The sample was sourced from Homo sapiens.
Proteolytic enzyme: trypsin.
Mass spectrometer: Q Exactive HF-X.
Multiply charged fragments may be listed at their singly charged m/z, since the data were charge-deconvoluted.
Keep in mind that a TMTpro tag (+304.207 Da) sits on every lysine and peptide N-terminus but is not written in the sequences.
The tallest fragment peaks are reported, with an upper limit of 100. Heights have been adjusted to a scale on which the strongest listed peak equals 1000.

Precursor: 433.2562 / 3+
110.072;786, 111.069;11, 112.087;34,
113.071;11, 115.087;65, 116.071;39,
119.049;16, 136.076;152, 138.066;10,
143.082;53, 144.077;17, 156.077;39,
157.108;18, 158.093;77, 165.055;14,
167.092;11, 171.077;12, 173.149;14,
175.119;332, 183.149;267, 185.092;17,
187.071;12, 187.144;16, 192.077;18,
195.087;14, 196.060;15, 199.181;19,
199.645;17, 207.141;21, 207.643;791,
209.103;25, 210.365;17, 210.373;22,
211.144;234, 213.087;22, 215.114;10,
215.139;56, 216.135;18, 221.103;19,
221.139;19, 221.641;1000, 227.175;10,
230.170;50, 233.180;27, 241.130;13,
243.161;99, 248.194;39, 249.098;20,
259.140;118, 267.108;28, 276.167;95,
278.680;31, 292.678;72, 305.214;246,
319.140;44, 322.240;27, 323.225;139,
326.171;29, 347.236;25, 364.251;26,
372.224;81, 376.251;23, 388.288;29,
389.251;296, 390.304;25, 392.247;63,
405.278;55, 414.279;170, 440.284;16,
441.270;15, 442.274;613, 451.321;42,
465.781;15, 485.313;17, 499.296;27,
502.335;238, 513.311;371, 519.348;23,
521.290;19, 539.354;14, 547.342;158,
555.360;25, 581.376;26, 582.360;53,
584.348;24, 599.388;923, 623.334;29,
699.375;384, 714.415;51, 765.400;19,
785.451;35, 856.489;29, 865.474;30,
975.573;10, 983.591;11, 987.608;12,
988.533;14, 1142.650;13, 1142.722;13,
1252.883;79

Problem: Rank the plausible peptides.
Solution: HAADPIITR (firm)

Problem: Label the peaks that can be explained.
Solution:
175.119 → y(1)
276.167 → y(2)
389.251 → y(3)
502.335 → y(4)
599.388 → y(5)
714.415 → y(6)
785.451 → y(7)
856.489 → y(8)
442.274 → b(1)
221.641 → b(1)++
513.311 → b(2)
584.348 → b(3)
292.678 → b(3)++
699.375 → b(4)
157.108 → y(1)-H2O
158.093 → y(1)-NH3
259.140 → y(2)-NH3
372.224 → y(3)-NH3
581.376 → y(5)-H2O
582.360 → y(5)-NH3
414.279 → a(1)
485.313 → a(2)
115.087 → AA-CO internal
143.082 → AA internal
183.149 → PI-CO internal
185.092 → DP-CO internal
187.071 → AD internal
187.144 → IT-CO internal
199.181 → II-CO internal
211.144 → PI internal
213.087 → DP internal
215.139 → IT internal
227.175 → II internal
326.171 → DPI internal
110.072 → imm(H)
112.087 → imm(R-NH3)
305.214 → whole tag

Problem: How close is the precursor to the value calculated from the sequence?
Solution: Theory gives m/z 433.2564; the error is then -0.5 ppm.

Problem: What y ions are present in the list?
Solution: y1, y2, y3, y4, y5, y6, y7 and y8.

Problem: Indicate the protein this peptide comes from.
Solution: ADP-ribose pyrophosphatase, mitochondrial (NUDT9, Q9BW91), residues 169 to 177.